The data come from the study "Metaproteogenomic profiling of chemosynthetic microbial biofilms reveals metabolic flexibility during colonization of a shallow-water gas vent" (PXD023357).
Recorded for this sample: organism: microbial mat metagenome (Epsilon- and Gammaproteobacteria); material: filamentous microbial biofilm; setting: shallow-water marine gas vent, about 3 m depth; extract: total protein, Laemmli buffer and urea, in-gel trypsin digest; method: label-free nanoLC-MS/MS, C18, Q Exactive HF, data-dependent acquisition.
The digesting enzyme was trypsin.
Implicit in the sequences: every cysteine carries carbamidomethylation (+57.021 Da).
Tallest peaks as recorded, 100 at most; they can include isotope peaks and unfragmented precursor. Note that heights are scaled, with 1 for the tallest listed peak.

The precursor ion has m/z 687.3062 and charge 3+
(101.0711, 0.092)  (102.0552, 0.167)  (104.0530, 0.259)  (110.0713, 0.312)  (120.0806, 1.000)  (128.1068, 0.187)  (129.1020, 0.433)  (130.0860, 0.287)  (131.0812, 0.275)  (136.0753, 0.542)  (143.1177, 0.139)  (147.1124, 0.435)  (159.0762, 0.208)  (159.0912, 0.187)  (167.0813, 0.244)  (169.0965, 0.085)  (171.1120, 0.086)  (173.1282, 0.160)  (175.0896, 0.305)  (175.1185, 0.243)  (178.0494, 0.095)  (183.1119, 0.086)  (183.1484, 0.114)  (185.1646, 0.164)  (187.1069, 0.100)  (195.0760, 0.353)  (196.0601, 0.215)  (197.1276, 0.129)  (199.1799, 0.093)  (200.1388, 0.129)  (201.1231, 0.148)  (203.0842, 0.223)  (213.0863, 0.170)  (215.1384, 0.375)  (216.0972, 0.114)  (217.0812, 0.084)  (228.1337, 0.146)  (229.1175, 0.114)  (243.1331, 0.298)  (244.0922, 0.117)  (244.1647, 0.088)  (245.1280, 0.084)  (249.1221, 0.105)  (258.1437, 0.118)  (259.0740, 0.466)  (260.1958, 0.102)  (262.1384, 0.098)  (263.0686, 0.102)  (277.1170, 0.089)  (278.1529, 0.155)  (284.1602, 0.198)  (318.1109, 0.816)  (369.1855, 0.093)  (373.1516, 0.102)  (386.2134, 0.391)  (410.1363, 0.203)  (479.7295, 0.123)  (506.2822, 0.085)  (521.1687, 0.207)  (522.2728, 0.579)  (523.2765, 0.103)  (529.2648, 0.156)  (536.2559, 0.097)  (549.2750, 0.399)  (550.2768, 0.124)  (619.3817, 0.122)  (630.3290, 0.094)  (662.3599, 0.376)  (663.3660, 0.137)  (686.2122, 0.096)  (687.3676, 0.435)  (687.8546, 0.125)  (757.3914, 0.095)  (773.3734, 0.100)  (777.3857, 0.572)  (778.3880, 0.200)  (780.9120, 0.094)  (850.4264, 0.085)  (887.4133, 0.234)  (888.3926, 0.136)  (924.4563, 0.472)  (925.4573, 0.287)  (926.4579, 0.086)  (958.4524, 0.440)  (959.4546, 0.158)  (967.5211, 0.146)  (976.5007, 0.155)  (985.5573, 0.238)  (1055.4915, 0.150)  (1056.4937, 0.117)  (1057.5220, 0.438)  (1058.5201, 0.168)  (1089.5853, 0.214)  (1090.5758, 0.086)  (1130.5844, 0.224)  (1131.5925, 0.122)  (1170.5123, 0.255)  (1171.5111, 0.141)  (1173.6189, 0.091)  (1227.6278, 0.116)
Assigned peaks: {"147.1124": "y1 +K", "278.1529": "y2 +M", "522.2728": "y4 +PF", "773.3734": "y6 +NH", "887.4133": "y7 +N", "958.4524": "y8 +A", "479.7295": "y8++", "1057.5220": "y9 +V", "529.2648": "y9++", "1227.6278": "y11 +GI", "129.1020": "y1-H2O", "130.0860": "y1-NH3", "213.0863": "b2-CH4SO", "259.0740": "b2-H2O", "521.1687": "b4-H2O", "102.0552": "a1", "410.1363": "internal-M(ox)FD", "104.0530": "imm M", "110.0713": "imm H", "120.0806": "imm F", "523.2765": "y4 13C", "959.4546": "y8 13C", "1058.5201": "y9 13C"}
Top candidate: EM(ox)FDM(ox)FGIVANNHPFMK
Posterior probability: 0.99
Elemental formula: C92H134N22O26S3 | Precursor error: -1.7 ppm | Share of listed intensity explained: 32% | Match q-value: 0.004